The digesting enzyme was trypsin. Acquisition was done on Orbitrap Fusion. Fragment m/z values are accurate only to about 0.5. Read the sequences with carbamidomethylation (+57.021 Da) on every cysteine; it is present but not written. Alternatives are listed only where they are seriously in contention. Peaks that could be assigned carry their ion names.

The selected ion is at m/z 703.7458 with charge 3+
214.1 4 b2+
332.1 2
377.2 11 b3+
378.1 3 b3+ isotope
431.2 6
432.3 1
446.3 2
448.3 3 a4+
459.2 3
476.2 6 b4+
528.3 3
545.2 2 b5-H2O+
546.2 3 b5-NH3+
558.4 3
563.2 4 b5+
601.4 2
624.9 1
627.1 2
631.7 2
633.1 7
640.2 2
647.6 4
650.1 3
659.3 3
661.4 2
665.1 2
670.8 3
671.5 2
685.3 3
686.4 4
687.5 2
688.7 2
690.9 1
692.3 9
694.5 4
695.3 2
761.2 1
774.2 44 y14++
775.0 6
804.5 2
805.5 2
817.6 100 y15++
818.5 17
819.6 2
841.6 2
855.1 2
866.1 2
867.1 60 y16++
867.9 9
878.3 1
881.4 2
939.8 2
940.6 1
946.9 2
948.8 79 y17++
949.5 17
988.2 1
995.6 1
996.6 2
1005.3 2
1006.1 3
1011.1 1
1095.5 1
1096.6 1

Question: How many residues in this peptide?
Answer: 19 amino acid residues.

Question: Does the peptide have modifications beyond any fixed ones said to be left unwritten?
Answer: Modifications to report: none.

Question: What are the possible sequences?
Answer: VNYVSPAAVITPLLLVHFR - almost certain, 99%

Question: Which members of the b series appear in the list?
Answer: b2, b3, b4 and b5.

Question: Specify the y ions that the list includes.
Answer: y14, y15, y16 and y17.

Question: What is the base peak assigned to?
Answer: The peak at m/z 817.6 is y15++: the last 15 residues (SPAAVITPLLLVHFR), charge 2+.

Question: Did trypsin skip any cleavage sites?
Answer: No missed sites.